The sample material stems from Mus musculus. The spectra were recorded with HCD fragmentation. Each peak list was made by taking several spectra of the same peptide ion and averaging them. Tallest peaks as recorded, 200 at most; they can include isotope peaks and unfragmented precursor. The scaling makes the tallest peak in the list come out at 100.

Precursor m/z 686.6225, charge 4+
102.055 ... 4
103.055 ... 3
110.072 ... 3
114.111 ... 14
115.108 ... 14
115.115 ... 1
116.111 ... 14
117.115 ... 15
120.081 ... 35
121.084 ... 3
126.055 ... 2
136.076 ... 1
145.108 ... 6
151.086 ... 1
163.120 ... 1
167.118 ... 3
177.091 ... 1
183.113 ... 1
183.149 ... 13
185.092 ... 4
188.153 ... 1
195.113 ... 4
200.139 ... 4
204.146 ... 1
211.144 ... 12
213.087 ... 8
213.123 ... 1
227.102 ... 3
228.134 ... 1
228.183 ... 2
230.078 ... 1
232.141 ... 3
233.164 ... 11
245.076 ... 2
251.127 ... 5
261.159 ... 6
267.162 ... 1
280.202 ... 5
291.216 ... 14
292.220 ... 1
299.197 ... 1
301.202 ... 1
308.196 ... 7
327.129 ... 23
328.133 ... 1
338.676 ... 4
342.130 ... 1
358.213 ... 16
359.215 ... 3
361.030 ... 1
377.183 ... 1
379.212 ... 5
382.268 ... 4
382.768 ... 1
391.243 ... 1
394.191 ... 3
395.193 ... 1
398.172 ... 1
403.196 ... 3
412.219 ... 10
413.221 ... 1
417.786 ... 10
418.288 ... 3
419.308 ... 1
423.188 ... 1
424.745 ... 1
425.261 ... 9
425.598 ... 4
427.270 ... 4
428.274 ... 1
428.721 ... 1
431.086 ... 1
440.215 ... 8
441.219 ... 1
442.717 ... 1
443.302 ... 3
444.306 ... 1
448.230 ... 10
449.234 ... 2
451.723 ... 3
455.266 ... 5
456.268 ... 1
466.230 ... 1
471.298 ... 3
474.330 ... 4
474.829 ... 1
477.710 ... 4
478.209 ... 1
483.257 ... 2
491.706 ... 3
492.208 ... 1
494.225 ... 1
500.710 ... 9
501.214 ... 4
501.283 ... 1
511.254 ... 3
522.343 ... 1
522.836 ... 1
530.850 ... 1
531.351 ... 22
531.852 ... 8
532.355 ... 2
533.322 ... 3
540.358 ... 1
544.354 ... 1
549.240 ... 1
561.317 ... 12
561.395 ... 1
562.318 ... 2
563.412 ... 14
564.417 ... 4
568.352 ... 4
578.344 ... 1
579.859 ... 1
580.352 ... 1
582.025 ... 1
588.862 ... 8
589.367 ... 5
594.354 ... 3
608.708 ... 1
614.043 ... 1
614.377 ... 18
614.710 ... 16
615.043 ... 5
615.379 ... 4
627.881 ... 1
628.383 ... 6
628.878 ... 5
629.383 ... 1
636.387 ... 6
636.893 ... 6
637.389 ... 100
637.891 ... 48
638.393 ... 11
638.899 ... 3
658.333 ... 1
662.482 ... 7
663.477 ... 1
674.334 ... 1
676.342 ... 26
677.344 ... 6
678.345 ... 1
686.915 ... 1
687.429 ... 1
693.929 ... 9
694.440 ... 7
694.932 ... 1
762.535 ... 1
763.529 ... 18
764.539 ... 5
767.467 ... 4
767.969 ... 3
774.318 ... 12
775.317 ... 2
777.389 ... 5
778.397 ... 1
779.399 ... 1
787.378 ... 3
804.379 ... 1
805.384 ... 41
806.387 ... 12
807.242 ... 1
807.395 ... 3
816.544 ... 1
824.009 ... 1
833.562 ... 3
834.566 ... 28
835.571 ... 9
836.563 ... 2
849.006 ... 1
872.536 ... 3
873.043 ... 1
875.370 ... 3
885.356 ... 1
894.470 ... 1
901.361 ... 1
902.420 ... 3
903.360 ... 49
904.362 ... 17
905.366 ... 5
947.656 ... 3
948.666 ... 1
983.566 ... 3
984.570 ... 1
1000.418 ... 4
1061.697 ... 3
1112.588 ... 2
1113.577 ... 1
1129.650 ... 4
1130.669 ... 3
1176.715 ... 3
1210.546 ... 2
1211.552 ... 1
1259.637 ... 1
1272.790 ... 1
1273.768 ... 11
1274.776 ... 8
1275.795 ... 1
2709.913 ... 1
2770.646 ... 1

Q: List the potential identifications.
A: {"(itraq4)-SFS(ph)LDEPPLFIPDNIATVK(itraq4)K(itraq4)": "98%"}

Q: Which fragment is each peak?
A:
Imm-E	102.055
reporter ion	114.111
reporter ion	115.108
reporter ion	115.115
reporter ion	116.111
reporter ion	117.115
Imm-F	120.081
Imm-F+i	121.084
whole tag	145.108
PP-CO internal	167.118
PL-CO internal	183.149
PD-CO internal	185.092
PP internal	195.113
NI-CO internal	200.139
a1	204.146
PL internal	211.144
PD internal	213.087
EP internal	227.102
NI internal	228.134
DN internal	230.078
b1	232.141
LF-CO internal	233.164
DE internal	245.076
LF internal	261.159
y1	291.216
y1+i	292.220
PPL internal	308.196
PDN internal	327.129
PDN internal+i	328.133
DEP internal	342.130
PLF internal	358.213
PLF internal+i	359.215
b2	379.212
y4^2	382.268
y4^2+i	382.768
y5^2	417.786
y5^2+i	418.288
y9^3	425.261
y9^3+i	425.598
IPDN internal	440.215
IPDN internal+i	441.219
b3-H3PO4	448.230
b3-H3PO4+i	449.234
PPLF internal	455.266
PPLF internal+i	456.268
PLFI internal	471.298
y6^2	474.330
y6^2+i	474.829
PDNIA internal	511.254
y7-H2O^2	522.343
y7-NH3^2	522.836
y7^2	531.351
y7^2+i	531.852
y7^2+2i	532.355
ATVK(itraq4) internal	544.354
b4-H3PO4	561.317
b4-H3PO4+i	562.318
y2	563.412
y2+i	564.417
PPLFI internal	568.352
y8-H2O^2	579.859
y8-NH3^2	580.352
y13^3	582.025
y8^2	588.862
y8^2+i	589.367
y14^3	614.377
y14^3+i	614.710
y14^3+2i	615.043
y14^3+3i	615.379
y9-H2O^2	628.383
y9-H2O^2+i	628.878
y9-H2O^2+2i	629.383
y9^2	637.389
y9^2+i	637.891
y9^2+2i	638.393
y9^2+3i	638.899
y3	662.482
y3+i	663.477
b5-H3PO4	676.342
b5-H3PO4+i	677.344
b5-H3PO4+2i	678.345
y10^2	693.929
y10^2+i	694.440
y10^2+2i	694.932
y4	763.529
y4+i	764.539
y11^2	767.467
y11^2+i	767.969
b5	774.318
b5+i	775.317
b6-H3PO4	805.384
b6-H3PO4+i	806.387
b6-H3PO4+2i	807.395
y5-H2O	816.544
y12^2	824.009
y5	834.566
y5+i	835.571
y5+2i	836.563
y13^2	872.536
y13^2+i	873.043
a6	875.370
b6-H2O	885.356
b6	903.360
b6+i	904.362
b6+2i	905.366
y6	947.656
y6+i	948.666
b7	1000.418
y7	1061.697
b9-H3PO4	1112.588
b9-H3PO4+i	1113.577
y8	1176.715
b9	1210.546
b9+i	1211.552
b10-H3PO4	1259.637
y9	1273.768
y9+i	1274.776
y9+2i	1275.795